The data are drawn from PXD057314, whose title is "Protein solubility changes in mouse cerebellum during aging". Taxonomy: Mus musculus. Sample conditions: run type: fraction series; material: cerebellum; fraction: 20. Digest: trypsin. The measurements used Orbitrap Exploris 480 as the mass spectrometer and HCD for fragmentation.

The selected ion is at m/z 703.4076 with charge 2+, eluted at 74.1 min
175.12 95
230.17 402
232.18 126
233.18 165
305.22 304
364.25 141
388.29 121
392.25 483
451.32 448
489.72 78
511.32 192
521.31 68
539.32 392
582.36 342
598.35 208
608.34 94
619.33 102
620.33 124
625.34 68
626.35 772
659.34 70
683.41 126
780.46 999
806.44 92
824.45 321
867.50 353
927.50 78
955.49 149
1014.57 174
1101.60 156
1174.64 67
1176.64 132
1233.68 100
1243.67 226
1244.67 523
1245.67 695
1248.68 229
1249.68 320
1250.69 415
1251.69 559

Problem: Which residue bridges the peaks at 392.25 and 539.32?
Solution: Gap: 147.07 | Match: phenylalanine (F) | Residue mass: 147.07

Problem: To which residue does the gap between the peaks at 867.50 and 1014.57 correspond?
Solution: The step is 147.07; phenylalanine (F) has residue mass 147.07 and matches it.

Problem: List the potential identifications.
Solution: (+304.21)-SFSPTMK(+304.21) 0.99

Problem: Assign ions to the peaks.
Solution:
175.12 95 ?
230.17 402 ?
232.18 126 ?
233.18 165 ?
305.22 304 whole tag
364.25 141 a1
388.29 121 ?
392.25 483 b1
451.32 448 y1
489.72 78 ?
511.32 192 a2
521.31 68 b2-18
539.32 392 b2
582.36 342 y2
598.35 208 a3
608.34 94 b3-18
619.33 102 ?
620.33 124 ?
625.34 68 ?
626.35 772 b3
659.34 70 ?
683.41 126 y3
780.46 999 y4
806.44 92 b5-18
824.45 321 b5
867.50 353 y5
927.50 78 a6
955.49 149 b6
1014.57 174 y6
1101.60 156 ?
1174.64 67 ?
1176.64 132 ?
1233.68 100 ?
1243.67 226 ?
1244.67 523 ?
1245.67 695 ?
1248.68 229 ?
1249.68 320 ?
1250.69 415 ?
1251.69 559 ?

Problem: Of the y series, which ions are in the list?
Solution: y1, y2, y3, y4, y5 and y6.

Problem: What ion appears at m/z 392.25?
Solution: The signal at m/z 392.25 corresponds to b1, namely the first residue (S), charge 1+.